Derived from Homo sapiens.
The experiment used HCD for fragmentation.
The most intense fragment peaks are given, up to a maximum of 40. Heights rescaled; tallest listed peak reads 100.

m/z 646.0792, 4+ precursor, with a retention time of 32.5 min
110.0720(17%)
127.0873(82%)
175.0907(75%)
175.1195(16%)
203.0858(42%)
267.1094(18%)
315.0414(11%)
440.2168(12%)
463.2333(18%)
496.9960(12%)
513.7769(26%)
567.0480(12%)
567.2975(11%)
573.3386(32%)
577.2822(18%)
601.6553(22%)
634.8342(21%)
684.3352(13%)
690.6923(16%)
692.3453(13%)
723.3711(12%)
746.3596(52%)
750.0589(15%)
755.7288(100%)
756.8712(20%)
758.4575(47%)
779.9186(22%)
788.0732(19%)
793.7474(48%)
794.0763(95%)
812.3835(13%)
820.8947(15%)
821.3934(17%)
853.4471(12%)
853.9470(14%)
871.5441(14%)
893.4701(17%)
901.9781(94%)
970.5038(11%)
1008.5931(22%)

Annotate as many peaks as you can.
y1 +R	175.1195
y5	573.3386
y7 +GK	758.4575
y8 +I	871.5441
y9 +H	1008.5931
y15++	779.9186
y16++ +F	853.4471
y17++ +P	901.9781
y17+++	601.6553
y18++ +H	970.5038
y20+++ +VE	723.3711
y21+++ +P	755.7288
y21++++	567.0480
y22+++ +N	793.7474
b2 +AM	203.0858
y17-NH3++	893.4701
a2	175.0907
int(EH)	267.1094
int(NPVE)	440.2168
int(PVEH)	463.2333
immonium H	110.0720
y21++++ M+1	567.2975
y22+++ M+1	794.0763
y16++ M+1	853.9470

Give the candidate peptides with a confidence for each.
AMNPVEHPFGGGNHQHIGKPSTIR
ID confidence: 0.99